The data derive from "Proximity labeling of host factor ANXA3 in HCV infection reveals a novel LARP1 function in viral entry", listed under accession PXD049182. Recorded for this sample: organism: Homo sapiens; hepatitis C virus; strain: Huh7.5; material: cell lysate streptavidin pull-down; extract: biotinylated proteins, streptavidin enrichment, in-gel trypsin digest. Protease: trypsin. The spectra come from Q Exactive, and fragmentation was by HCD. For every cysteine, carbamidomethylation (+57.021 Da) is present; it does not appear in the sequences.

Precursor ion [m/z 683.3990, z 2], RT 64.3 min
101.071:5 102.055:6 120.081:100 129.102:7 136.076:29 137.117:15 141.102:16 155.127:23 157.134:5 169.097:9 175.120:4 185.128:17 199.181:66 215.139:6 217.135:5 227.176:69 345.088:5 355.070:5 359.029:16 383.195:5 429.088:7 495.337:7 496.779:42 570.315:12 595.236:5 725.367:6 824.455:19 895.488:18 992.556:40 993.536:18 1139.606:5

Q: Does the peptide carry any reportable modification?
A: Yes, the following: a heavy SILAC label on K12.

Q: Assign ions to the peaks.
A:
155.13  y1 +K[Label:13C(6)15N(2)]
495.34  y4 +NLL
824.46  y7 +VDD
895.49  y8 +A
992.56  y9 +P
496.78  y9++
1139.61  y10 +F
570.32  y10++
227.18  b2 +LL
137.12  y1-H2O
199.18  a2
141.10  internal PA-CO
169.10  internal PA
383.20  internal PAVD
120.08  imm. F

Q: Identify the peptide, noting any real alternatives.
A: LLFPAVDDNLLK[Label:13C(6)15N(2)]
Reliability: 99%
Lower-ranked matches: none

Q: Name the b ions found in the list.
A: b2.

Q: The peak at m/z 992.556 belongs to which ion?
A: The identity of the m/z 992.556 peak is y9: the last 9 residues (PAVDDNLLK), charge 1+.